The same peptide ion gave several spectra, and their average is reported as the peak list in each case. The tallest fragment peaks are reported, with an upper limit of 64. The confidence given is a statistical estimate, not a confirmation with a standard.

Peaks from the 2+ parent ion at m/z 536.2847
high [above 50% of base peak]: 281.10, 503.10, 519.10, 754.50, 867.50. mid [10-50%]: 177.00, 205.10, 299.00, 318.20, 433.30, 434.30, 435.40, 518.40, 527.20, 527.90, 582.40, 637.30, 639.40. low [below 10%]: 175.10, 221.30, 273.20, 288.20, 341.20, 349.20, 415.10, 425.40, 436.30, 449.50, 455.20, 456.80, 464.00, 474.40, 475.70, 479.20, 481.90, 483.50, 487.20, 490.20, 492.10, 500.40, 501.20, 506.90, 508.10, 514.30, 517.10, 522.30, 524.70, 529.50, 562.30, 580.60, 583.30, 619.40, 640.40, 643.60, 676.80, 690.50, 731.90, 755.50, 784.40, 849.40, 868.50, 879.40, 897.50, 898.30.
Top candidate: GFLDGFFLR
P(correct): 99%
Modifications: none; Matched intensity: 52%; Residues the ladder does not order: G1-F2
Assignments:
754.50 → y6
867.50 → y7
527.20 → p-H2O++
639.40 → y5
435.40 → y3
434.30 → y7++
433.30 → b4
637.30 → b6
205.10 → b2
177.00 → a2
582.40 → y4
318.20 → b3
868.50 → y7 M+1
897.50 → b8
425.40 → y7-H2O++
755.50 → y6 M+1
784.40 → b7
288.20 → y2
640.40 → y5 M+1
619.40 → b6-H2O
849.40 → y7-H2O
490.20 → b5
175.10 → y1
436.30 → y3 M+1
583.30 → y4 M+1
879.40 → b8-H2O

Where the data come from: Origin (species): Schizosaccharomyces pombe. Fragmentation was done with CID. MS2 resolution: low (0.5 m/z tolerance).